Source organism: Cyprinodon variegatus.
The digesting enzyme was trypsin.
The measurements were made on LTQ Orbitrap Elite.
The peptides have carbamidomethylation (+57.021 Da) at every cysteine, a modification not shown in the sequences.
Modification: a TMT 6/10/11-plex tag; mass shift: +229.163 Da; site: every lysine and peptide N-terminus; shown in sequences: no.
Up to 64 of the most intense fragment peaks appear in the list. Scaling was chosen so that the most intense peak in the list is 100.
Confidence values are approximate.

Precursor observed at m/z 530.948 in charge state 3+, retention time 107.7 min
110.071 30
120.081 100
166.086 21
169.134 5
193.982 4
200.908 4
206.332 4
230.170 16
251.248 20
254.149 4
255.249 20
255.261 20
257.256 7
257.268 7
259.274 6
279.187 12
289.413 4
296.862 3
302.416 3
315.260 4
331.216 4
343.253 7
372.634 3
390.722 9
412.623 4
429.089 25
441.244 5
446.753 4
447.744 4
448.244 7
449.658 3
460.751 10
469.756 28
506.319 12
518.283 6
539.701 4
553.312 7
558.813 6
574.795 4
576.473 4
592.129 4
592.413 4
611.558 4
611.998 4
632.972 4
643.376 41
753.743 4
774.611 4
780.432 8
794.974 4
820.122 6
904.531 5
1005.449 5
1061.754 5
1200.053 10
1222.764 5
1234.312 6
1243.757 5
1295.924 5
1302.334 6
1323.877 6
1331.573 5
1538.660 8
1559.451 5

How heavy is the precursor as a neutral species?
1589.822 Da = 3 × (m/z − 1.00728).

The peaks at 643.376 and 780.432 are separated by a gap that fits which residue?
They sit 137.056 apart, and that matches histidine (H) (residue mass 137.059).

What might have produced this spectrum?
1) LYHHTGPVSGFF - confident, 99%

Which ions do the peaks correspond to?
ion	m/z
imm H	110.07
imm F	120.08
y1	166.09
intact tag	230.17
GPV internal	254.15
a1	315.26
b1	343.25
b4²⁺	390.72
b5²⁺	441.24
b6-H2O²⁺	460.75
b6²⁺	469.76
b2	506.32
b7²⁺	518.28
b8-H2O²⁺	558.81
b3	643.38
b4	780.43

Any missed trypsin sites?
Count: 0.

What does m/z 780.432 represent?
At m/z 780.432 the ion is b4, which denotes the first 4 residues (LYHH), charge 1+.

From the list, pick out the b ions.
b1, b2, b3, b4, b5, b6 and b7.